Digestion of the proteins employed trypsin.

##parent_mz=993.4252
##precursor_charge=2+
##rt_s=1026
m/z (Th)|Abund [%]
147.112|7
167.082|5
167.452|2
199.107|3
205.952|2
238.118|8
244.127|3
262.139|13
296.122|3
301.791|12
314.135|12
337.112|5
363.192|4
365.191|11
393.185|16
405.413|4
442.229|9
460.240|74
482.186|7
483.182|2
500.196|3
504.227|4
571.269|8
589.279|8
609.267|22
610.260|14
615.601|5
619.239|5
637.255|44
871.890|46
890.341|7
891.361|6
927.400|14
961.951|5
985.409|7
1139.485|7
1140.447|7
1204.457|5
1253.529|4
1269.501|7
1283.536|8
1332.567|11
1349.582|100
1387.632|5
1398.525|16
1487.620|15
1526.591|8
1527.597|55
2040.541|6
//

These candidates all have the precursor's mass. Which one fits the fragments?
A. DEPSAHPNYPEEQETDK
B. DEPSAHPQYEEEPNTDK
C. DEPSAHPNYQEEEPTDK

Candidate C. Matching the b and y ions to the spectrum gives 6 for A, 7 for B and 10 for C.

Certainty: 0.99
Explained peaks: 147.112: y1+; 262.139: y2+; 363.192: y3+; 460.240: y4+; 589.279: y5+; 1349.582: y11+; 500.196: b5+; 637.255: b6+; 1139.485: b10+; 1526.591: b13+; 244.127: y2-H2O+; 442.229: y4-H2O+; 571.269: y5-H2O+; 1332.567: y11-NH3+; 927.400: y16-NH3++; 482.186: b5-H2O+; 619.239: b6-H2O+; 314.135: a3+; 199.107: PT internal; 393.185: PSAH internal